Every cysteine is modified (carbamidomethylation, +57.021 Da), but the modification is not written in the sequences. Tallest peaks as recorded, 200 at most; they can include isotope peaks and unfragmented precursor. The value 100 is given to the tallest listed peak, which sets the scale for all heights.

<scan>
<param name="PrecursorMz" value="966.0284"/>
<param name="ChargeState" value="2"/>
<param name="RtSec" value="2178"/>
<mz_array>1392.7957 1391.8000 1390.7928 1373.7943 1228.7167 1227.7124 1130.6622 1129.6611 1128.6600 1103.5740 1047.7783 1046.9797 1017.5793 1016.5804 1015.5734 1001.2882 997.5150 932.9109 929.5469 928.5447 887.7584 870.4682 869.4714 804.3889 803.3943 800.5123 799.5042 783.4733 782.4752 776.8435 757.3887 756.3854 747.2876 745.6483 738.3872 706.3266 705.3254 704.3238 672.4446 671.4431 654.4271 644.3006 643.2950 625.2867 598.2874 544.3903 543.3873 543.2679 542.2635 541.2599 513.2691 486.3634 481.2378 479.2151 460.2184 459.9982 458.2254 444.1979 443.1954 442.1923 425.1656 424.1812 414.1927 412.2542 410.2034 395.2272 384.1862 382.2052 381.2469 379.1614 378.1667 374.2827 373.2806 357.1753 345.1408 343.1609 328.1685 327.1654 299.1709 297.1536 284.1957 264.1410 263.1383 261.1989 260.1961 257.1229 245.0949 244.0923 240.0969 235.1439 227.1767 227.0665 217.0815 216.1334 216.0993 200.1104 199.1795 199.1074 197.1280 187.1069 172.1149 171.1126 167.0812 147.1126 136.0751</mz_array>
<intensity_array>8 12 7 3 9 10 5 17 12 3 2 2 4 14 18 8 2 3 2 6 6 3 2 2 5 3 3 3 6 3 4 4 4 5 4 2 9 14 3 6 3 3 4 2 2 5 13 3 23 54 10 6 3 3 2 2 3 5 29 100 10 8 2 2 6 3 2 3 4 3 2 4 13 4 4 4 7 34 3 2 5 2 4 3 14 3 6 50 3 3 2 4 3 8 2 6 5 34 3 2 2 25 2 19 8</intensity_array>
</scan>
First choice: (+27.99)-GIQDVYVLSEQQGLLLK 0.90
Modified residues: formylation on the N-terminus | Chemical formula: C87H143N21O28 | Monoisotopic mass: 1930.0411 Da | Precursor mass error: +0.6 ppm | Matched intensity: 80% | Bond coverage: 15 of 16 | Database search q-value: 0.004 | From protein: Major vault protein (Mvp, Q9EQK5) | Position in protein: 319-335
Assignments: immonium Y at 136.0751 | y1 at 147.1126 | a2 at 171.1126 | a2 13C at 172.1149 | b2 at 199.1074 | int. LL-CO at 199.1795 | b2 13C at 200.1104 | int. QD-CO at 216.0993 | int. SE at 217.0815 | int. LL at 227.1767 | int. VY-CO at 235.1439 | int. QD at 244.0923 | int. QD 13C at 245.0949 | int. QQ at 257.1229 | y2 at 260.1961 | y2 13C at 261.1989 | int. VY at 263.1383 | int. GLL at 284.1957 | a3 at 299.1709 | b3 at 327.1654 | b3 13C at 328.1685 | int. QDV at 343.1609 | int. SEQ at 345.1408 | int. IQD at 357.1753 | y3 at 373.2806 | y3 13C at 374.2827 | int. DVY at 378.1667 | int. QGLL at 412.2542 | b4-H2O at 424.1812 | b4-NH3 at 425.1656 | b4 at 442.1923 | b4 13C at 443.1954 | b4 13C2 at 444.1979 | int. LSEQ at 458.2254 | y4 at 486.3634 | a5 at 513.2691 | b5 at 541.2599 | b5 13C at 542.2635 | b5 13C2 at 543.2679 | y5 at 543.3873 | y5 13C at 544.3903 | y6 at 671.4431 | y6 13C at 672.4446 | b6 at 704.3238 | b6 13C at 705.3254 | b6 13C2 at 706.3266 | y7-NH3 at 782.4752 | y7-NH3 13C at 783.4733 | y7 at 799.5042 | y7 13C at 800.5123 | b7 at 803.3943 | y8 at 928.5447 | y8 13C at 929.5469 | y9 at 1015.5734 | y9 13C at 1016.5804 | y9 13C2 at 1017.5793 | y10 at 1128.6600 | y10 13C at 1129.6611 | y10 13C2 at 1130.6622 | y12 at 1390.7928

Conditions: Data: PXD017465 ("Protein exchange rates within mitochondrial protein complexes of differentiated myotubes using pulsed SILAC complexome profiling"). The sample was obtained from Mus musculus. Differentiated mouse C2C12 myotubes were pulse-labelled with heavy SILAC amino acids for 6 or 7 hours. Mitochondrial complexes were separated by blue native PAGE and the gel was cut into 48 slices, to measure protein exchange rates within mitochondrial complexes. Conditions of this sample: strain: C2C12; material: differentiated myotubes, mitochondrial fraction; treatment: pulsed SILAC heavy arginine and lysine; time: 7 hours labelling. Protein cleavage by trypsin. Tandem mass spectra were obtained on Q Exactive by means of HCD fragmentation.